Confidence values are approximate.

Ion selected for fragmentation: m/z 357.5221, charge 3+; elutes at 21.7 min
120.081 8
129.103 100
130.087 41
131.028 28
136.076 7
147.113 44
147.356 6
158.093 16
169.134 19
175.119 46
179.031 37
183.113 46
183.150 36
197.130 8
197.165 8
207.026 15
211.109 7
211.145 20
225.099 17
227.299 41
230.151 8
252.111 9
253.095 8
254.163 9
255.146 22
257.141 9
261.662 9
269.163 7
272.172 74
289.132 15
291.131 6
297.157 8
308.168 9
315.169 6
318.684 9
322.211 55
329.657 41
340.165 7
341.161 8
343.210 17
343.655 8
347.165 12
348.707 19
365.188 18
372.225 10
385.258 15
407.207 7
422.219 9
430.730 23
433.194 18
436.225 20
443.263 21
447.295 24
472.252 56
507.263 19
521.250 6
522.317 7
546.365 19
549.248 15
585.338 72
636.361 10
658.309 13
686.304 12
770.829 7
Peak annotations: y2 272.17 | a2 183.11 | y1 175.12 | y7^2+ 430.73 | y2-NH3 255.15 | y1-NH3 158.09 | b5 549.25 | y3 385.26 | a6 658.31 | b6 686.30 | y5 636.36 | y5^2+ 318.68 | y2-H2O 254.16 | y7-NH3^2+ 422.22 | y4^2+ 261.66 | b6^2+ 343.66 | b2 211.11 | y4 522.32 | a5 521.25
Sequence: (-18.01)-EVSHNHLPR
Estimated probability: 0.70
Next best: none in contention
Measured neutral mass: 1069.544 Da

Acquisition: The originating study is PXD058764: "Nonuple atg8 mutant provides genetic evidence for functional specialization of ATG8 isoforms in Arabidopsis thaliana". The analysed material came from Arabidopsis thaliana. The sample: strain: Col-0; material: seedlings, 7-day-old; extract: streptavidin pull-down of biotinylated proteins, on-bead trypsin digest. Cleaved with trypsin. Spectra were recorded on Orbitrap Exploris 480 using HCD fragmentation.